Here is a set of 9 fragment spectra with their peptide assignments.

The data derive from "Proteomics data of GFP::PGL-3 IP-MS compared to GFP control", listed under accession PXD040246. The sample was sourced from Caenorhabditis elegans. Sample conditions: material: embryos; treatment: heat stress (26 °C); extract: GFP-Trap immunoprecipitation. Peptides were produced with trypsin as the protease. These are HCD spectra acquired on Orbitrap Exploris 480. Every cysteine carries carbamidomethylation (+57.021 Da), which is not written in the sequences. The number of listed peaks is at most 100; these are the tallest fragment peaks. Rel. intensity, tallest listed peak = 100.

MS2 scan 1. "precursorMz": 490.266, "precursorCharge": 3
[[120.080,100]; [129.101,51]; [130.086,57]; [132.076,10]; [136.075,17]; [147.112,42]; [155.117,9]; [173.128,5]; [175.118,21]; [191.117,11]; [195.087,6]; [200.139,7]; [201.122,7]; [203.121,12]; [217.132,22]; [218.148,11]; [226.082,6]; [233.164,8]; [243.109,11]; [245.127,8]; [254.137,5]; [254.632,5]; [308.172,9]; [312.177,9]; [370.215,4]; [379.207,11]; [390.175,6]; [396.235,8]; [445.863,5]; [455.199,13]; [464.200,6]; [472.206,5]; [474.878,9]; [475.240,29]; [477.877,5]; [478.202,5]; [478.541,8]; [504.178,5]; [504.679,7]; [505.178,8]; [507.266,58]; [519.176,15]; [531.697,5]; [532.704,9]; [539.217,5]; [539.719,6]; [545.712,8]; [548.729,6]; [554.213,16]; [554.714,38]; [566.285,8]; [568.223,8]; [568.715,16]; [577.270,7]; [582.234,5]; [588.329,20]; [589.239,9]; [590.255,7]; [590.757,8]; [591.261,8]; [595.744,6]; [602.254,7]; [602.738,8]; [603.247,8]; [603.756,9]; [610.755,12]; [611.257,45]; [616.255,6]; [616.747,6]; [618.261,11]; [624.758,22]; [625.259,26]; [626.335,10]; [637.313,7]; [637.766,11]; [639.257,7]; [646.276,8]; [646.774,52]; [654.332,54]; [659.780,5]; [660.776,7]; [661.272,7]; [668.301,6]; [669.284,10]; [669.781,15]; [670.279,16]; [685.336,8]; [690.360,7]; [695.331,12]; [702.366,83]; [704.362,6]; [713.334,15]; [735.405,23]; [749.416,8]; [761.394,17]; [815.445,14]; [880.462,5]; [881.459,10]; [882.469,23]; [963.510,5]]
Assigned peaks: 120.08 [F immonium] | 702.37 [y5+] | 507.27 [b5+] | 654.33 [b6+] | 475.24 [y3+] | 175.12 [y1+] | 588.33 [y4+] | 136.08 [Y immonium] | 815.45 [y6+] | 379.21 [b4+] | 626.34 [a6+] | 881.46 [b8+] | 308.17 [b3+] | 312.18 [y2+] | 685.34 [y5-NH3+] | 245.13 [b5-H2O++] | 637.31 [b6-NH3+] | 195.09 [b2+] | 254.14 [b5++]
Sequence: HGIAQFINLYHR
Probability correct: 99%

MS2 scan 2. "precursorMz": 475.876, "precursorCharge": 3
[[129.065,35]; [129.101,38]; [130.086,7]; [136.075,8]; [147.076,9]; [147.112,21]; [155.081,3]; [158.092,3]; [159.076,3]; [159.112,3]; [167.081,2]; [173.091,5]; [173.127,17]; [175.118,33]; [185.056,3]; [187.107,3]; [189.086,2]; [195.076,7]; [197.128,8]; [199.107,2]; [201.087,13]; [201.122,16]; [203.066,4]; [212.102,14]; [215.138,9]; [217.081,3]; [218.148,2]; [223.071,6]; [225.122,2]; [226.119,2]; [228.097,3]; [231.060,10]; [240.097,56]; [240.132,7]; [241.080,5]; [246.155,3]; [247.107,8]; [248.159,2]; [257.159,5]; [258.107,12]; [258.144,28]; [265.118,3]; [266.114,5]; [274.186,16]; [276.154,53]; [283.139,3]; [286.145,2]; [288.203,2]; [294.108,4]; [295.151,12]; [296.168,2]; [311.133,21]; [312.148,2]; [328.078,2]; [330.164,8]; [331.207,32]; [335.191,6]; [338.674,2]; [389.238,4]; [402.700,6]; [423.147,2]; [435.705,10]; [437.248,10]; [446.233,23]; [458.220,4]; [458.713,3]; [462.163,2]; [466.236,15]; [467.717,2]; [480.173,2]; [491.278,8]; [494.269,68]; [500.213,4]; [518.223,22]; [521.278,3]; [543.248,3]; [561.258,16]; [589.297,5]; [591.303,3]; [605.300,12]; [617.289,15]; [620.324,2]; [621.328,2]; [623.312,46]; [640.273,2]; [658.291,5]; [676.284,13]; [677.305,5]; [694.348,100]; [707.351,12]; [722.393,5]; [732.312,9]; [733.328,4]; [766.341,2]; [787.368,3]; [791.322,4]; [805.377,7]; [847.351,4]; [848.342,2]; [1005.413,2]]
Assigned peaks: 175.12 [y1+] | 331.21 [y3+] | 446.23 [y4+] | 518.22 [b4-H2O+] | 561.26 [y5+] | 274.19 [y2+] | 617.29 [b5-H2O+] | 676.28 [y6+] | 732.31 [b6-H2O+] | 136.08 [Y immonium] | 257.16 [y2-NH3+] | 791.32 [y7+] | 458.22 [internal KDVD] | 847.35 [b7-H2O+] | 158.09 [y1-NH3+] | 543.25 [y5-H2O+] | 265.12 [a2+] | 1005.41 [y9+] | 640.27 [y11-NH3++]
Sequence: EYKDVDDDDGVR
Probability correct: 98%

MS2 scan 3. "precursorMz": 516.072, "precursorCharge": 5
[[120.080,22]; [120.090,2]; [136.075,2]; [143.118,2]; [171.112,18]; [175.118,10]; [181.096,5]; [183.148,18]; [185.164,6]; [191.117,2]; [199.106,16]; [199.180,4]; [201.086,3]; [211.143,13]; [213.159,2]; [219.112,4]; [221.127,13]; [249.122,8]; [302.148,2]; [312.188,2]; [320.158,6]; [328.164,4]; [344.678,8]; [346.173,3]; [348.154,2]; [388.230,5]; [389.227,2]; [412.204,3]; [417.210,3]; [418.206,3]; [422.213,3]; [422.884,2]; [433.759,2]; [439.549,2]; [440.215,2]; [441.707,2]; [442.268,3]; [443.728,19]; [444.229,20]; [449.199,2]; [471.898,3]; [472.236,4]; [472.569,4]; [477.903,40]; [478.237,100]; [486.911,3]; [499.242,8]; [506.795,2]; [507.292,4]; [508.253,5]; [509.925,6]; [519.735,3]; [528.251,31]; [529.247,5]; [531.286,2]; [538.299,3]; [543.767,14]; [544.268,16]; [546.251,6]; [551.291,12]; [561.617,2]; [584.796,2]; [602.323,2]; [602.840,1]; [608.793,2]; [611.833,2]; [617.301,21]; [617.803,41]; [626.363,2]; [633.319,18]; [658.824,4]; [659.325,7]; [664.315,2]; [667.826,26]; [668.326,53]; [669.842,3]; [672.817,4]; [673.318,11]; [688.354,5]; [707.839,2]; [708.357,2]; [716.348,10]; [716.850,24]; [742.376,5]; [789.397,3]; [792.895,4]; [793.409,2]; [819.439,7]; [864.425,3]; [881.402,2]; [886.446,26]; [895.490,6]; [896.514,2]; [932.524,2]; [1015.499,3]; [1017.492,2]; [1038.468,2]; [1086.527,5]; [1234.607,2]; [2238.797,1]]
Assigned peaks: 528.25 [y8++] | 120.08 [F immonium] | 633.32 [y10++] | 175.12 [y1+] | 895.49 [b8+] | 320.16 [y7+++] | 742.38 [y12++] | 199.18 [a2+] | 792.90 [y13++] | 422.21 [y6++] | 538.30 [b10-H2O++] | 519.74 [y8-NH3++] | 584.80 [y9++] | 611.83 [b11-H2O++] | 136.08 [Y immonium] | 626.36 [b5+] | 1038.47 [y8-NH3+]
Sequence: LLNREPTAPTFAPIPDRPYHDR
Probability correct: 90%

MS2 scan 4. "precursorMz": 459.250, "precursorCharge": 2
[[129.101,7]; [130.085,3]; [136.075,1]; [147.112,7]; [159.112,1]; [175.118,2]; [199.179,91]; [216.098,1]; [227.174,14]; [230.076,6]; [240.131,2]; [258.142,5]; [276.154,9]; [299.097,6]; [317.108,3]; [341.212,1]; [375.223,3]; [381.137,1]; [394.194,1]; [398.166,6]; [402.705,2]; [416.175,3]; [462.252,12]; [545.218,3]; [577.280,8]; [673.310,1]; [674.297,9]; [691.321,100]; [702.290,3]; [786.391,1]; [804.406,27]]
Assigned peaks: 691.32 [y6+] | 199.18 [a2+] | 804.41 [y7+] | 227.17 [b2+] | 462.25 [y4+] | 276.15 [y2+] | 674.30 [y6-NH3+] | 577.28 [y5+] | 147.11 [y1+] | 129.10 [y1-H2O+] | 230.08 [internal ND] | 299.10 [internal NDS-H2O] | 258.14 [y2-H2O+] | 317.11 [internal NDS] | 375.22 [y3+] | 416.18 [internal NDSV] | 130.09 [y1-NH3+] | 402.71 [y7++] | 673.31 [y6-H2O+] | 786.39 [y7-H2O+] | 341.21 [b3+] | 394.19 [y7-NH3++]
Sequence: LINDSVEK
Probability correct: 99%

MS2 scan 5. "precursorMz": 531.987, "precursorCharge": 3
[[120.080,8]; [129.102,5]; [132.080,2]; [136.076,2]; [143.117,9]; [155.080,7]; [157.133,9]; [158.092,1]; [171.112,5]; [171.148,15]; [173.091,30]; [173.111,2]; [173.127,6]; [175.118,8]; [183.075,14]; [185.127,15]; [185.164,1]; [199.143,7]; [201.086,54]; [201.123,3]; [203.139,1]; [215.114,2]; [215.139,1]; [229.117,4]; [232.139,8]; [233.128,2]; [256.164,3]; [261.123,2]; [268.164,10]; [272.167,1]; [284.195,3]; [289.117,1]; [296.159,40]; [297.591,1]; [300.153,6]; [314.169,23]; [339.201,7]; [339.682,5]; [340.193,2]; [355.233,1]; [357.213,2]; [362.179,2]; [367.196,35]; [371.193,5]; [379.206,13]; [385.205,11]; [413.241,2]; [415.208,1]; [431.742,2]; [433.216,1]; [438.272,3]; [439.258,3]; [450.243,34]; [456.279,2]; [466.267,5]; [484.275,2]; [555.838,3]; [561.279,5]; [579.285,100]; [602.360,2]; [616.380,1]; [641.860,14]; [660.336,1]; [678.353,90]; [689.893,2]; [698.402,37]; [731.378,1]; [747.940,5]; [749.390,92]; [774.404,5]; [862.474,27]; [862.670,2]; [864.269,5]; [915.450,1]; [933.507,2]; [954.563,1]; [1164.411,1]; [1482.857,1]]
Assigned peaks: 698.40 [y12++] | 171.15 [a2+] | 641.86 [y11++] | 175.12 [y1+] | 199.14 [b2+] | 466.27 [b5-H2O+] | 747.94 [y13++] | 555.84 [y9++] | 456.28 [a5+] | 484.28 [b5+] | 689.89 [y12-NH3++] | 954.56 [y8+] | 616.38 [y5+] | 158.09 [y1-NH3+]
Sequence: VVLGDRPIQVTLQR
Probability correct: 90%

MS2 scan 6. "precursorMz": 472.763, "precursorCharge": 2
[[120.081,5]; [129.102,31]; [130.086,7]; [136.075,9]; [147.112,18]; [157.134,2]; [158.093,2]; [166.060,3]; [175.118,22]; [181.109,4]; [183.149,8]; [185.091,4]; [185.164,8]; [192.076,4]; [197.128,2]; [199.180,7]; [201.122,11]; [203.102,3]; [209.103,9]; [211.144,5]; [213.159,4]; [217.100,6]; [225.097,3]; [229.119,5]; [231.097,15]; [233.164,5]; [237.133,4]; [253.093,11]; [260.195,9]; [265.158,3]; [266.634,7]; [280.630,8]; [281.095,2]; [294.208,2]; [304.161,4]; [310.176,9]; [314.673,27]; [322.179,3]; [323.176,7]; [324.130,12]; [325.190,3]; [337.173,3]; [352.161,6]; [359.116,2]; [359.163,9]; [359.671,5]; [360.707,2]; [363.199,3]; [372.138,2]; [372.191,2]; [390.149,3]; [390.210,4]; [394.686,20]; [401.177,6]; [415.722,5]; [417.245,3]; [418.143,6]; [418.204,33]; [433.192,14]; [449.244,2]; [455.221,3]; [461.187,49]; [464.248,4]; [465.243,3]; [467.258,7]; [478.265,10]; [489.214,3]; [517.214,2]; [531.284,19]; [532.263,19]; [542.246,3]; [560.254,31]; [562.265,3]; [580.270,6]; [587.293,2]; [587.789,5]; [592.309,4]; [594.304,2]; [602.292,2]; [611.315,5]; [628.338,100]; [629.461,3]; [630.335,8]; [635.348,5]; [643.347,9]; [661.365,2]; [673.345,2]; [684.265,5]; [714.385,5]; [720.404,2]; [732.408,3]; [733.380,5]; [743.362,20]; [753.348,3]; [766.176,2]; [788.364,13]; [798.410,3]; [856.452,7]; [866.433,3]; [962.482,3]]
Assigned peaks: 129.10 [y1-H2O+] | 147.11 [y1+] | 478.27 [y4+] | 310.18 [y2+] | 136.08 [Y immonium] | 130.09 [y1-NH3+] | 467.26 [b4+] | 635.35 [b6+] | 592.31 [y5+] | 464.25 [prec-NH3++] | 798.41 [b7+] | 417.25 [y7++] | 363.20 [y3-H2O+] | 197.13 [a2+] | 449.24 [b4-H2O+] | 720.40 [y6+] | 360.71 [y6++]
Sequence: (-17.03)-QIKNPAYK
Probability correct: 90%

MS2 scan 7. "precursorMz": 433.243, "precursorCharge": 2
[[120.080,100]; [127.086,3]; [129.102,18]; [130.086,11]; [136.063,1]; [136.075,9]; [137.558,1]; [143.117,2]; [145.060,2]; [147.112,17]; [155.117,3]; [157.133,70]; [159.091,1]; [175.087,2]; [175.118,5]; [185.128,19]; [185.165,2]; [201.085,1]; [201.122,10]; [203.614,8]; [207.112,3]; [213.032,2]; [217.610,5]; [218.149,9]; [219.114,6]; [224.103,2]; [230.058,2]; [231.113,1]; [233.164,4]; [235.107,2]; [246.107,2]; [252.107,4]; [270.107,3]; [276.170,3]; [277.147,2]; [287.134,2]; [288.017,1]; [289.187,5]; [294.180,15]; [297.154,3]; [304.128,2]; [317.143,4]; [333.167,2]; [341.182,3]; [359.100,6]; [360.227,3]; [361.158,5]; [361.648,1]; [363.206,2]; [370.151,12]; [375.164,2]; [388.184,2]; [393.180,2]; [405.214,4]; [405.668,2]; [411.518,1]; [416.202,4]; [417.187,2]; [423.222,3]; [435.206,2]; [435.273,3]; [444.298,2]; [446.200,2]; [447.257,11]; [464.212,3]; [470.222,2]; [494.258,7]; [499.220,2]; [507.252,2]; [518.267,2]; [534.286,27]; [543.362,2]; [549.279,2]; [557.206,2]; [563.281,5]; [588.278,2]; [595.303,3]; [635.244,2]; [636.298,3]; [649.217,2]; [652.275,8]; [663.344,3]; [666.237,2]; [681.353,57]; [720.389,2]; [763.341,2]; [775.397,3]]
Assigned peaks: 120.08 [F immonium] | 157.13 [a2+] | 681.35 [y7+] | 534.29 [y6+] | 185.13 [b2+] | 129.10 [y1-H2O+] | 147.11 [y1+] | 130.09 [y1-NH3+] | 447.26 [y5+] | 201.12 [y2-NH3+] | 218.15 [y2+] | 289.19 [y3+] | 317.14 [internal SSAA] | 663.34 [y7-H2O+] | 207.11 [internal FS-CO] | 341.18 [y7++] | 360.23 [y4+] | 235.11 [internal FS] | 246.11 [internal SSA]
Sequence: ALFSSAAAK
Probability correct: 99%

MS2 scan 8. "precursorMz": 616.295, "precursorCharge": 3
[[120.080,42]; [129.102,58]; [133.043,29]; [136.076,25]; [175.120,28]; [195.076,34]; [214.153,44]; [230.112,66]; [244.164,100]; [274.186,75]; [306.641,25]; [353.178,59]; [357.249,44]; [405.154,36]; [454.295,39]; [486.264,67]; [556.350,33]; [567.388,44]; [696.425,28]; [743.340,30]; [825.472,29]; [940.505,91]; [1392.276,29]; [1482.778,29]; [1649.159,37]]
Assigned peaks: 244.16 [y2+] | 940.51 [y8+] | 230.11 [b2+] | 129.10 [y1-H2O+] | 357.25 [y3+] | 567.39 [y5+] | 120.08 [F immonium] | 454.30 [y4+] | 825.47 [y7+] | 133.04 [C(cam) immonium] | 696.43 [y6+]
Sequence: TQPFCCLDEELPLPK
Probability correct: 99%

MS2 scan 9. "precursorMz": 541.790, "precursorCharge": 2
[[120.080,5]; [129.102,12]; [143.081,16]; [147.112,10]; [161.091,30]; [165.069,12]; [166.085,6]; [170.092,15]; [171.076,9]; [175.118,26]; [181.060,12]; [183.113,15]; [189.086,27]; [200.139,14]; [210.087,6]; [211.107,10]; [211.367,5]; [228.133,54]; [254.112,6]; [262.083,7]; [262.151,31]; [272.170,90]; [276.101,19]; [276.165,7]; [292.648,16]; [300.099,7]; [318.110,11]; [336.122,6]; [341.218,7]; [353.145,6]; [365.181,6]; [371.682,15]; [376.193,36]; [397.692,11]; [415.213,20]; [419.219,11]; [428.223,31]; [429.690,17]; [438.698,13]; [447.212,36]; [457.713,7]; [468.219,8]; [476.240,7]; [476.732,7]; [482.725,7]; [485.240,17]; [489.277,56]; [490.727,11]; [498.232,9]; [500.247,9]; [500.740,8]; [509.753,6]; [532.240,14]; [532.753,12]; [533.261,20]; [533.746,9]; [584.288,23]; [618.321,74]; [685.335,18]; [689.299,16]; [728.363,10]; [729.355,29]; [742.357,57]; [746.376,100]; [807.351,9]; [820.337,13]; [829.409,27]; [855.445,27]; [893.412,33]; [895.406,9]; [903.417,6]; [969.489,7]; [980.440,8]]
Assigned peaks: 742.36 [y7+] | 228.13 [b2+] | 376.19 [y3+] | 428.22 [y8++] | 262.15 [y2+] | 855.45 [y8+] | 175.12 [y1+] | 584.29 [y5+] | 685.34 [y6+] | 485.24 [y9++] | 292.65 [y5++] | 371.68 [y7++] | 200.14 [a2+] | 419.22 [y8-H2O++] | 211.11 [b2-NH3+] | 969.49 [y9+] | 476.73 [y9-NH3++] | 476.24 [y9-H2O++] | 341.22 [b3+]
Sequence: LNLGTHANSR
Probability correct: 99%